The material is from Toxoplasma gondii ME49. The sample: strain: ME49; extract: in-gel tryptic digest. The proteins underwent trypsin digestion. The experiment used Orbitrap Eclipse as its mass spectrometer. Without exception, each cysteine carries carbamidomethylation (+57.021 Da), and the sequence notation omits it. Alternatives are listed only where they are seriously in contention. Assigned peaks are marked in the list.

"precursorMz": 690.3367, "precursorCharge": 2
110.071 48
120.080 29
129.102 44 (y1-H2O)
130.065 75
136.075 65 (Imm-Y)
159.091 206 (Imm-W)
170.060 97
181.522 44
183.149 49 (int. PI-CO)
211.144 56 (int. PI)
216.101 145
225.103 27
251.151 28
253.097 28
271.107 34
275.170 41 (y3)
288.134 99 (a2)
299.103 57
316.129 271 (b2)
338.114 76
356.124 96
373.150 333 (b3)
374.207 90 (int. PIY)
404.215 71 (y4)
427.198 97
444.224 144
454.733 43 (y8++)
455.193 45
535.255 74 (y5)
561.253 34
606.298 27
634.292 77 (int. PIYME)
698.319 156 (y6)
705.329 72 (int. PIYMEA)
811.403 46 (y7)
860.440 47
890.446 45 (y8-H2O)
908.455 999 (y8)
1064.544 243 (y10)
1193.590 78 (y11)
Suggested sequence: WEGVPIYMEAGK
Match confidence: secure, 99%
Mods: none; Formula: C64H94N14O18S; Precursor mass error: -0.2 ppm; Cleavages seen: 9 of 11; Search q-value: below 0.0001; Protein match: Glucose-6-phosphate 1-dehydrogenase (TGME49_294200, A0A125YWK7); Species: Toxoplasma gondii; Neutral mass: 1378.659 Da; Order taken from the database: A10-K12